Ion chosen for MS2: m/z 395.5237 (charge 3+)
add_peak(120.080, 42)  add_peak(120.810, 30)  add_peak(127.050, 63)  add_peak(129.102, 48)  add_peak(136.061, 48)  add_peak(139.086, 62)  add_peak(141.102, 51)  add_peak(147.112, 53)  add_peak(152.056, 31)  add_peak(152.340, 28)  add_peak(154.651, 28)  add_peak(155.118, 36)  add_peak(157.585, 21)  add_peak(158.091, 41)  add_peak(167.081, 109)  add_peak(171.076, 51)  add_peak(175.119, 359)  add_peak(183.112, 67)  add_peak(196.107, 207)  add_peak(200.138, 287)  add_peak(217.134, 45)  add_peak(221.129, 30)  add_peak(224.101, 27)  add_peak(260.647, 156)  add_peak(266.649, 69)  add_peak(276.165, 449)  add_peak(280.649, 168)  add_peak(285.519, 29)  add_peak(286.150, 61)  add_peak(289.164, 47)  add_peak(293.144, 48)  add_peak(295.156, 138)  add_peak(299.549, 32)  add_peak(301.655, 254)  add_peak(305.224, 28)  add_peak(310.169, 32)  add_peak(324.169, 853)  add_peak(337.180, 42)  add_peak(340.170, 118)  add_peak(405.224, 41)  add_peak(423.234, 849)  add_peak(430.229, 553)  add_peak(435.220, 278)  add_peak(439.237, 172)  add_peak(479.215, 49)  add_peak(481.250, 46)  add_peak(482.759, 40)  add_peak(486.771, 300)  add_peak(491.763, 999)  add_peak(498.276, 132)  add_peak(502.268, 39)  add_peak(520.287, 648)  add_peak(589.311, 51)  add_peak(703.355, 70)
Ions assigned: {"175.119": "y1", "276.165": "y2", "423.234": "y3", "520.287": "y4", "260.647": "y4++", "479.215": "y7++", "498.276": "b4", "158.091": "y1-NH3", "405.224": "y3-H2O", "589.311": "y5-H3PO4", "295.156": "y5-H3PO4++", "703.355": "y6-H3PO4", "430.229": "y7-H3PO4++", "486.771": "y8-H3PO4++", "481.250": "b4-NH3", "200.138": "a2", "120.080": "F immonium"}
First choice: NIRNS[Phospho]PFTR - 99%
Chemical formula: C47H78N17O17P
Matched intensity: 49%
Order not shown by the fragments: N1-I2, R3-N4

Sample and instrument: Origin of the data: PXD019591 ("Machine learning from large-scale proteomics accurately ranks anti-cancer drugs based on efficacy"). The sample material stems from Homo sapiens. The sample: material: cancer cell line. Peptides were generated by digestion with trypsin. MS used: Q Exactive Plus.